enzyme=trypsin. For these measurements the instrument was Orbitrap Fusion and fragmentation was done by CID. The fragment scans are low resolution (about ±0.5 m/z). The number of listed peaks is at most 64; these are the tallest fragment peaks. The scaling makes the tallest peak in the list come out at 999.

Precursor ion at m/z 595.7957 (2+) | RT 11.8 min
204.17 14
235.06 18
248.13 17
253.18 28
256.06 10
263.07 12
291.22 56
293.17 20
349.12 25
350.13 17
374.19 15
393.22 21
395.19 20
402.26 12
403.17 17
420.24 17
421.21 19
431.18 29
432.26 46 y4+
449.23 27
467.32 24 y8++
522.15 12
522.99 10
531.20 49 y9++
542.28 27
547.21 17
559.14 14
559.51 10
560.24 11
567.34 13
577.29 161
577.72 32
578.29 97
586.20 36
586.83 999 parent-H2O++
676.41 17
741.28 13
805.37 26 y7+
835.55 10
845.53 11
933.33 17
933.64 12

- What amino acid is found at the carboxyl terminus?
  It is lysine (K).

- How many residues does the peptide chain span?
  10 residues long.

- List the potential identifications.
  EQKEEDAITK, probability 99%

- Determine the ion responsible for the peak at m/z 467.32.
  Assignment for m/z 467.32: y8++, i.e. the last 8 residues (KEEDAITK), charge 2+.

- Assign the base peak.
  It is parent-H2O++ at m/z 586.83: the whole peptide after loss of water.

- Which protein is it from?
  Uncharacterized protein (AB1Y20_019981, A0AB34JTT7), residues 30 to 39.